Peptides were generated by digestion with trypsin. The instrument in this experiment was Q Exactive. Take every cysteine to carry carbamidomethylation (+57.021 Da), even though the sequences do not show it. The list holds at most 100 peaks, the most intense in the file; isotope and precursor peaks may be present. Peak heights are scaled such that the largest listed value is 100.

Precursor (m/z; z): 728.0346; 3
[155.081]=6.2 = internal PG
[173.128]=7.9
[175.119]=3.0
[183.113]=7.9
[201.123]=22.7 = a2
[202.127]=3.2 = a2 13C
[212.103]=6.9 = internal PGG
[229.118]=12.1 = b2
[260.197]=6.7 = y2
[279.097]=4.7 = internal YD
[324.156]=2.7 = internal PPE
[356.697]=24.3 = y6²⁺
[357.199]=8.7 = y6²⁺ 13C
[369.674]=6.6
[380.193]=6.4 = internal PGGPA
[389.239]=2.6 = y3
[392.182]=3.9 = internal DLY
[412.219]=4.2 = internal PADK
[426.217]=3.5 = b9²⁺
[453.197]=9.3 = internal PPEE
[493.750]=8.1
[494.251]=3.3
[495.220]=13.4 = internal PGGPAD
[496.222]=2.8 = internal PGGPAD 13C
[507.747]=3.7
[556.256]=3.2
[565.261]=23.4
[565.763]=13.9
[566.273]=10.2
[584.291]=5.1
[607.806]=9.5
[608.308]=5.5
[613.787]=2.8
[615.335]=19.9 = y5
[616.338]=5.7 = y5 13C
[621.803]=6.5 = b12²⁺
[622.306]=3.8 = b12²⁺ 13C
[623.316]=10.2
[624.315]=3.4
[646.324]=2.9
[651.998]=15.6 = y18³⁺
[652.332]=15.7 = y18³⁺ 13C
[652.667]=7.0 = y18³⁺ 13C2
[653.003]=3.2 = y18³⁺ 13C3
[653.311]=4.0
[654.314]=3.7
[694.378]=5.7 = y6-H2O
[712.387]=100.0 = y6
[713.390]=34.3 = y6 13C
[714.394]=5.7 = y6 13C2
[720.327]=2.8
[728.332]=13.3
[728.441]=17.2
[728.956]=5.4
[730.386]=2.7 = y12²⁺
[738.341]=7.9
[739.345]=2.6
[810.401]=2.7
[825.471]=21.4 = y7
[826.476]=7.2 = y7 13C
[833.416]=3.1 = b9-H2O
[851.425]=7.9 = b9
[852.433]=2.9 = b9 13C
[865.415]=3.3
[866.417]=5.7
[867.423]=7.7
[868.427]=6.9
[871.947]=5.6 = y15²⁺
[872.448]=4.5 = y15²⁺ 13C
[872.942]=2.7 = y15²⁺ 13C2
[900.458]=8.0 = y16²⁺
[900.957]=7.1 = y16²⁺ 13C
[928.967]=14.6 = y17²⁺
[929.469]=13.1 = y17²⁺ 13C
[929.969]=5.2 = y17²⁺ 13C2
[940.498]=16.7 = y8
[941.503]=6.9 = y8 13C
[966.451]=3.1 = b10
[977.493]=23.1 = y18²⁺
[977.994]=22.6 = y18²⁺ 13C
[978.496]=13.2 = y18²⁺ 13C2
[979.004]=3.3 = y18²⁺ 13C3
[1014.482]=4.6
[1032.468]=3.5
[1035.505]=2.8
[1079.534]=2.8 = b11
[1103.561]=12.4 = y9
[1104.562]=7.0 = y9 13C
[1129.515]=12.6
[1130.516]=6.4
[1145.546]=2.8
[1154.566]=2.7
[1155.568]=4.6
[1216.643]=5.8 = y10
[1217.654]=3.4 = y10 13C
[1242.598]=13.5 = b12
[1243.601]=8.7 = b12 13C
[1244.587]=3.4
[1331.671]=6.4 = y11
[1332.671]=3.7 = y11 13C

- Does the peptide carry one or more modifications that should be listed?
  No, nothing to report.

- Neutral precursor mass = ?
  2181.082 Da [(m/z − 1.00728) × 3].

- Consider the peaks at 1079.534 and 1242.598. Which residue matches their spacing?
  A gap of 163.064 fits tyrosine (Y), residue mass 163.063.

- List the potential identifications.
  * IDPGGPADKDLYDLPPEELK: 99%